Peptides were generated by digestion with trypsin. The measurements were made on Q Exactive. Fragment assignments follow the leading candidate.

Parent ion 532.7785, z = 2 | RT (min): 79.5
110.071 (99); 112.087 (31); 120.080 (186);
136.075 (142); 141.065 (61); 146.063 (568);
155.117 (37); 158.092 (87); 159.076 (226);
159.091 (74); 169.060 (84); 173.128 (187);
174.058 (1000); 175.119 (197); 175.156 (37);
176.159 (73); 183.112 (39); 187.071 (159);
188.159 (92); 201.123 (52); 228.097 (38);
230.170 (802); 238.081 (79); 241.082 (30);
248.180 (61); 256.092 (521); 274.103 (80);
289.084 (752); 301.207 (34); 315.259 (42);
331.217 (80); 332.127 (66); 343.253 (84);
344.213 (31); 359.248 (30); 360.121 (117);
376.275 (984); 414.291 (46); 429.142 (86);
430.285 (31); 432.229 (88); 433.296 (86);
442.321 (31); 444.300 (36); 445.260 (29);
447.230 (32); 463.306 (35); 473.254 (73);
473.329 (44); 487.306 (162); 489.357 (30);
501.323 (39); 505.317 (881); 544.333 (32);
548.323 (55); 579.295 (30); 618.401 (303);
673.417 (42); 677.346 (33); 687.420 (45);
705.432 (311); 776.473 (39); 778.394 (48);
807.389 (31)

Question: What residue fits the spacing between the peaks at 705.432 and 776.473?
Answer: Here the gap is 71.041, a match for alanine (A) with its residue mass of 71.037.

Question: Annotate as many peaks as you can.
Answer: 141.065 -> int AS-H2O, 146.063 -> a1, 159.076 -> int AS, 173.128 -> int SL-CO, 174.058 -> b1, 183.112 -> int SL-H2O, 187.071 -> int DA, 201.123 -> int SL, 230.170 -> tag ion, 256.092 -> int DAS-H2O, 274.103 -> int DAS, 289.084 -> b2, 332.127 -> a3, 344.213 -> y4-H2O^2+, 359.248 -> y1-NH3, 360.121 -> b3, 376.275 -> y1, 429.142 -> b4-H2O, 487.306 -> y2-H2O, 505.317 -> y2, 618.401 -> y3, 687.420 -> y4-H2O, 705.432 -> y4, 776.473 -> y5

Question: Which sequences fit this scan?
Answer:
* [Acetyl]-MDASLEK[TMT6plex] (99%)

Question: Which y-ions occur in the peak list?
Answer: y1, y2, y3, y4 and y5.

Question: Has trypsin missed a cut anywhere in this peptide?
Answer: No.

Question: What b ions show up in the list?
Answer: b1, b2 and b3.

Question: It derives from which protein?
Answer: Pyridoxal-dependent decarboxylase domain-containing protein 1 (PDXDC1, Q6P996), residues 1 to 7 (shared; other genes: 1).